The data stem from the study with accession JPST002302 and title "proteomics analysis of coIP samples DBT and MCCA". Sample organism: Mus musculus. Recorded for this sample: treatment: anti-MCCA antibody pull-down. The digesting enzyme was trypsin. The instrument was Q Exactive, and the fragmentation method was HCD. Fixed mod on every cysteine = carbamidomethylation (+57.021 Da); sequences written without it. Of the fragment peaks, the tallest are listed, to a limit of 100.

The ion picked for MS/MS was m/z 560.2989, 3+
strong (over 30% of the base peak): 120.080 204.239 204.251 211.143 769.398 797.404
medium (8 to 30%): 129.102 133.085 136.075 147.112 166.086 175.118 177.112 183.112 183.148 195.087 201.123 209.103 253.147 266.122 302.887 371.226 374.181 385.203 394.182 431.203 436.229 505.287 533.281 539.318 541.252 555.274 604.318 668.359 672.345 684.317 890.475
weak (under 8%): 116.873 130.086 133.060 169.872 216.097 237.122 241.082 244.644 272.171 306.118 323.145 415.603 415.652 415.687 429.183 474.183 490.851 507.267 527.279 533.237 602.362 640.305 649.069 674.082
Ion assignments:
166.086  y1
237.122  y2
374.181  y3
431.203  y4
672.345  y6
769.398  y7
385.203  y7++
211.143  b2
539.318  b5
668.359  b6
797.404  b7
183.148  a2
266.122  int(GHA)
323.145  int(QGH)
394.182  int(QGHA)
436.229  int(LQGH)
474.183  int(SQEE)
533.281  int(PLQGH)
555.274  int(PLSQE)
604.318  int(PLQGHA)
684.317  int(PLSQEE)
120.080  immonium F
Suggested sequence: IPLSQEEIPLQGHAF (confidence 99%)
PTMs: none; Elemental formula: C77H119N19O23; Matched intensity: 45%; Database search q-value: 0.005; Species: Mus musculus; Observed mass: 1677.875 Da; Cleavage: one end was not made by the enzyme